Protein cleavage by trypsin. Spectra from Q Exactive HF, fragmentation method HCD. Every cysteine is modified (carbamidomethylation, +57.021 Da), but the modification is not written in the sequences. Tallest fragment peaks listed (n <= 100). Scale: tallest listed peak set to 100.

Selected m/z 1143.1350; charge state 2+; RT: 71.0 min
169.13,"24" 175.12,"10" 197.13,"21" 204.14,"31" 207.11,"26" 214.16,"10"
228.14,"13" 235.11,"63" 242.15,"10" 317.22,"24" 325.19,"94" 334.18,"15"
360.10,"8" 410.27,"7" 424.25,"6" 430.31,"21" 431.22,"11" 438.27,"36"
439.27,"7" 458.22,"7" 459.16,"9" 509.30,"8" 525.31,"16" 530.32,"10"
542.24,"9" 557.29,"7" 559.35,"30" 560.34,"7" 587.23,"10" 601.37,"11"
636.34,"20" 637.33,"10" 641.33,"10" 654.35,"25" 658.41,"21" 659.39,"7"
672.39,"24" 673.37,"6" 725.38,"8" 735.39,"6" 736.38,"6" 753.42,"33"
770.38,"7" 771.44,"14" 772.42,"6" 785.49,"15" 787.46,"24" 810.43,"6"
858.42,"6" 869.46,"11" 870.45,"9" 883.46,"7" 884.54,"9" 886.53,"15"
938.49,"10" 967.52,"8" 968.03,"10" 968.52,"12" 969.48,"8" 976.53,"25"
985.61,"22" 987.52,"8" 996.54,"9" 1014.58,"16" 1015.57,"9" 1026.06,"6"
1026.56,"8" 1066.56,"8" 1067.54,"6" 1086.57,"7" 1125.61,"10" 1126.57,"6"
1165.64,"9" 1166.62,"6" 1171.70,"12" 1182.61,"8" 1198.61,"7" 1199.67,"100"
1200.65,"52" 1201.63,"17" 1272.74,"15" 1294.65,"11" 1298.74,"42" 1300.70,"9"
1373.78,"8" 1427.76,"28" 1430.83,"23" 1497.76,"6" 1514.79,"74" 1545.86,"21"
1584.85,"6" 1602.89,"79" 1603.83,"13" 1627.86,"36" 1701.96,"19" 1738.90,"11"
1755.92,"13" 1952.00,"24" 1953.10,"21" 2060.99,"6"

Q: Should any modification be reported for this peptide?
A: No, none to report.

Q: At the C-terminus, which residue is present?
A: K, lysine.

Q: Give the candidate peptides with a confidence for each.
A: AYVPVQLSEVGQQVEVELLGK
ID confidence: 99%

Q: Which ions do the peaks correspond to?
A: 169.13 internal VP-28; 197.13 internal VP; 204.14 y2; 207.11 a2; 228.14 internal VQ; 235.11 b2; 242.15 internal QL; 317.22 y3; 325.19 internal PVQ; 334.18 b3; 430.31 y4; 431.22 b4; 438.27 internal PVQL; 559.35 y5; 641.33 b6-17; 654.35 internal PVQLSE; 658.41 y6; 753.42 b7-18; 771.44 b7; 787.46 y7; 869.46 y16-18^2+; 886.53 y8; 967.52 y18-18^2+; 968.03 y18-17^2+; 976.53 y18^2+; 987.52 b9; 1014.58 y9; 1026.06 y19^2+; 1026.56 y19^2+ isotope; 1086.57 b10; 1125.61 b11-18; 1126.57 b11-17; 1182.61 y11-17; 1199.67 y11; 1298.74 y12; 1427.76 y13; 1497.76 y14-17; 1514.79 y14; 1627.86 b15; 1738.90 y16-17; 1755.92 y16; 1952.00 b18-17